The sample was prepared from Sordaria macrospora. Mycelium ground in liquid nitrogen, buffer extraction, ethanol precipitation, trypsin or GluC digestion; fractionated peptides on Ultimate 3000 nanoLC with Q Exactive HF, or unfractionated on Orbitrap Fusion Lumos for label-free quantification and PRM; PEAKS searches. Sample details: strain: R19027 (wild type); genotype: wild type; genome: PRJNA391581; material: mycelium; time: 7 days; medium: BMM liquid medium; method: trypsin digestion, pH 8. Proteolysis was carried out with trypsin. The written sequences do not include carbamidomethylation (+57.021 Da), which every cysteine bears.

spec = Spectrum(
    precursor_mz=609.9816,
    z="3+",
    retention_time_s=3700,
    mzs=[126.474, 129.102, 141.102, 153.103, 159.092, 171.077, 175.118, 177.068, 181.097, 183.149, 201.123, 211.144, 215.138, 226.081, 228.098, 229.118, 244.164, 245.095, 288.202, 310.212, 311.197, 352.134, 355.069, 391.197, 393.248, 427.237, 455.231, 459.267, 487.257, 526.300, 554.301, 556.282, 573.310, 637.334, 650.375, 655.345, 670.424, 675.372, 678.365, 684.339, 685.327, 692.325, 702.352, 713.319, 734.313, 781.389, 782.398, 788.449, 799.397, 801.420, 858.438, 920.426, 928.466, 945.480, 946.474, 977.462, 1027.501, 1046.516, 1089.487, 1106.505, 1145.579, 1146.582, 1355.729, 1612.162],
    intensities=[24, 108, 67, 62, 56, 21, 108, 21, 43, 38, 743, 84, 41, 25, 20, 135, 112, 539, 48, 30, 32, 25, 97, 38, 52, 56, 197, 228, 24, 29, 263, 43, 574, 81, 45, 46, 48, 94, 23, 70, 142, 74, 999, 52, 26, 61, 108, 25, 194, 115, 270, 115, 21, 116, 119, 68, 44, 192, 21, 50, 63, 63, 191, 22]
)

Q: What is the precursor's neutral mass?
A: 1826.923 Da, which is the difference m/z − 1.00728 multiplied by 3.

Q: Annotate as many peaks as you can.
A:
- y1 +R, 175.118
- y2 +L, 288.202
- y4 +GN, 459.267
- y5 +N, 573.310
- y6 +E, 702.352
- y7 +V, 801.420
- y8 +G, 858.438
- y9 +S, 945.480
- y10 +T, 1046.516
- y11 +V, 1145.579
- y13 +PL, 1355.729
- y13^2+, 678.365
- b2 +DI, 229.118
- b7, 782.398
- b10 +TSG, 1027.501
- y5-NH3, 556.282
- y6-H2O, 684.339
- y6-NH3, 685.327
- a2, 201.123
- int IP-CO, 183.149
- int IP, 211.144
- int PM(ox), 245.095
- int PLV, 310.212
- int IPM(ox)P, 455.231
- int PM(ox)PLV, 554.301
- int PM(ox)PLVT, 655.345
- y11 isotope, 1146.582

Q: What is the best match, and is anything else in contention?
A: DIPM(ox)PLVTSGVENGNLR (secure, 99%)

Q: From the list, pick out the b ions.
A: b2, b7 and b10.